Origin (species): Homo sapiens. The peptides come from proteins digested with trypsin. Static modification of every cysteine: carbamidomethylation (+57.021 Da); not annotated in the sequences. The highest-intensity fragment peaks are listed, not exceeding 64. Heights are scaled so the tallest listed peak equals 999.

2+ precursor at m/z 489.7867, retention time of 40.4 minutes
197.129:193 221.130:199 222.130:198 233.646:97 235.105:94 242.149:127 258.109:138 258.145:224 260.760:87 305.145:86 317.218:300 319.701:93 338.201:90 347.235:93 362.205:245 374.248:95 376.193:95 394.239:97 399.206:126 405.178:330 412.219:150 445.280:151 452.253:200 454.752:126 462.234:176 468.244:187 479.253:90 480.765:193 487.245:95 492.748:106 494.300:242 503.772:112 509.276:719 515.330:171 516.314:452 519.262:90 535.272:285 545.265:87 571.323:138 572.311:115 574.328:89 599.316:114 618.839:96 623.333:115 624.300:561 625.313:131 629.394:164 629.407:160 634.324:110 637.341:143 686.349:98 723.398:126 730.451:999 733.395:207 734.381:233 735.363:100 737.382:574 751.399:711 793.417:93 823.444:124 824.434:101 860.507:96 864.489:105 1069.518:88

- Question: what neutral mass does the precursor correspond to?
  The value is 977.559 Da, the product of (m/z − 1.00728) and 2.

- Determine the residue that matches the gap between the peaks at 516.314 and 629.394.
  They sit 113.080 apart, and that matches leucine or isoleucine (L/I) (residue mass 113.084).

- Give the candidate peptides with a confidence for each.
  TFTLAQAVK (prob. 99%)

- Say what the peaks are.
  730.451 is y7; 516.314 is y5; 317.218 is y3; 733.395 is b7; 221.130 is a2; 629.394 is y6; 445.280 is y4
Looks chimeric with: QLLDFSQK (2+, m/z 489.77): 242.149 is b2; 362.205 is y3; 509.276 is y4; 624.300 is y5; 737.382 is y6